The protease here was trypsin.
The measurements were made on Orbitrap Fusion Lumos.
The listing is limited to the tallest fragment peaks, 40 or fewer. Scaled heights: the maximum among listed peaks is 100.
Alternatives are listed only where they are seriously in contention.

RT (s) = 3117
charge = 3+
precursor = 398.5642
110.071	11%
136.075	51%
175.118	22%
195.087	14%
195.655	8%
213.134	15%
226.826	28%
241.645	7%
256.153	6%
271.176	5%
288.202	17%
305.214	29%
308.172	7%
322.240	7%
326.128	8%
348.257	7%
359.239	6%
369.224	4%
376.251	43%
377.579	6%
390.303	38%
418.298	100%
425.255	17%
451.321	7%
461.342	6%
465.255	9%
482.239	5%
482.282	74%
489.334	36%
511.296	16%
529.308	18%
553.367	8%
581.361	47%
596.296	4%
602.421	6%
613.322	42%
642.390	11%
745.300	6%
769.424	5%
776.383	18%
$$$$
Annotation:
175.118 y_1
288.202 y_2
213.134 y_3++
482.282 y_4
241.645 y_4++
613.322 y_5
776.383 y_6
418.298 b_1
581.361 b_2
769.424 b_4
271.176 y_2-NH3
465.255 y_4-NH3
596.296 y_5-NH3
390.303 a_1
553.367 a_2
195.087 int. GH
308.172 int. GHL
326.128 int. MGH
110.071 H immonium
136.075 Y immonium
305.214 tag ion
Call: [TMTpro]-IYMGHLR, probability 0.99
Modified residues: a TMTpro tag on the N-terminus | Molecular formula: C48[13C]7H89N13[15N]2O12S | Calculated mass: 1192.6711 Da | Precursor mass error: -0.3 ppm | Intensity explained: 69% | Bonds covered: 6 of 6 | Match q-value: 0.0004 | Order not shown by the fragments: none